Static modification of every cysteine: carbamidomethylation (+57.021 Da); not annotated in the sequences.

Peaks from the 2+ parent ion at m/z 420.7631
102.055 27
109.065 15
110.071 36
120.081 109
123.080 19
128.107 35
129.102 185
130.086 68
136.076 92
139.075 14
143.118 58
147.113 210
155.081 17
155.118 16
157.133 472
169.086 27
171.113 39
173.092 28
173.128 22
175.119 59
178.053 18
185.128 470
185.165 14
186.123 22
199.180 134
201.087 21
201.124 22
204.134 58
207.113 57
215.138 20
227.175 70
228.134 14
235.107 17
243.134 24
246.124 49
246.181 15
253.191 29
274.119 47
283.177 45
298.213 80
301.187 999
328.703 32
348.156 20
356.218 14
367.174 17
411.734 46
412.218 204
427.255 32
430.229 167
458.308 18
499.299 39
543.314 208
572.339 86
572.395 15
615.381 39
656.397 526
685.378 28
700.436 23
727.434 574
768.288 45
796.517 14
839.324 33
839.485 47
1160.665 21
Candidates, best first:
1. IALIEPGK (prob. 0.99)
PTMs: none; Precursor mass error: -0.0 ppm; Share of listed intensity explained: 77%; Backbone bonds with an ion: 7 of 7; Neutral mass: 839.512 Da
Peak assignments:
301.187  y3
727.434  y7
656.397  y6
157.133  a2
185.128  b2
147.113  y1
543.314  y5
412.218  y4-H2O
129.102  y1-H2O
430.229  y4
199.180  LI-CO internal
298.213  b3
227.175  LI internal
130.086  y1-NH3
204.134  y2
283.177  y3-H2O
328.703  y6++
427.255  ALIE internal
102.055  Imm-E
243.134  IE internal
186.123  y2-H2O
215.138  IE-CO internal
155.081  PG internal
356.218  LIE internal

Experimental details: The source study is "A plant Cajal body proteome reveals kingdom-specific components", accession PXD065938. Taxon: Nicotiana benthamiana. Conditions of this sample: material: leaf nuclear fractions and isolated Cajal bodies; extract: fluorescence-activated sorted nuclei and particles, crosslink reversed; method: label-free, Orbitrap Exploris 480, top20 HCD; pooled peak list. Protease: trypsin. The software merged each recognised isotope cluster into one peak at charge 1.